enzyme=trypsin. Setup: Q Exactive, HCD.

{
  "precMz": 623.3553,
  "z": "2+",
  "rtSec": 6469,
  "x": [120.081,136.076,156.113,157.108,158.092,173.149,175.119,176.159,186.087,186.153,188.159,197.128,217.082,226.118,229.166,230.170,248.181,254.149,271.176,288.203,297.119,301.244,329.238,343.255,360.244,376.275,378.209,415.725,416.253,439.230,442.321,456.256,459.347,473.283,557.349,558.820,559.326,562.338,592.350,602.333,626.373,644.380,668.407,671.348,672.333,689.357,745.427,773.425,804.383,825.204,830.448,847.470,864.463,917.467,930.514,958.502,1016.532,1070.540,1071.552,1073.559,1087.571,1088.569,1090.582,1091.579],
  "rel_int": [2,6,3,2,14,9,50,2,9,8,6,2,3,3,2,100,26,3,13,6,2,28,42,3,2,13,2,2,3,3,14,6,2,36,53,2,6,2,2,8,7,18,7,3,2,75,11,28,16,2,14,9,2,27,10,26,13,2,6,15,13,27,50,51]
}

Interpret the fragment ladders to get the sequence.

Precursor (2+) at m/z 623.3553: neutral mass 1244.696 Da.

The y ladder begins at 19.018 (water plus a proton) and is read from the C-terminus:
y1 175.119: +156.101 = R
y2 288.203: +113.084 = L/I
y4 473.283: +185.080 = a gap consistent with A + N, or G + Q
y6 689.357: +216.074 = a gap consistent with D + T, or E + S
y7 804.383: +115.026 = D
y8 917.467: +113.084 = L/I
Remainder from the last y ion to MH+: 328.24 = V with the terminal +229.16

b series, N-terminal residue first, counted from a proton (1.007):
b1 329.238: +328.231 = V with the terminal +229.16
b2 442.321: +113.083 = L/I
b3 557.349: +115.028 = D
b4 644.380: +87.031 = S
b5 773.425: +129.045 = E
b6 830.448: +57.023 = G
b7 958.502: +128.054 = Q
Step from the last b ion to MH+ less water: 269.19 = a gap consistent with L/I + R

Matched to [+229.1629]-VLDSEGQLR, 1244.693 Da calc. The steps do not tell L from I, so the letters chosen there are not shown by the ladders.

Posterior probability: 0.99
Peak labels: 157.108 [y1-H2O]; 158.092 [y1-NH3]; 175.119 [y1]; 186.087 [int. GQ]; 217.082 [int. SE]; 230.170 [cleaved tag]; 271.176 [y2-NH3]; 288.203 [y2]; 301.244 [a1]; 329.238 [b1]; 442.321 [b2]; 456.256 [y4-NH3]; 473.283 [y4]; 557.349 [b3]; 626.373 [b4-H2O]; 644.380 [b4]; 671.348 [y6-H2O]; 672.333 [y6-NH3]; 689.357 [y6]; 745.427 [a5]; 773.425 [b5]; 804.383 [y7]; 830.448 [b6]; 917.467 [y8]; 930.514 [a7]; 958.502 [b7]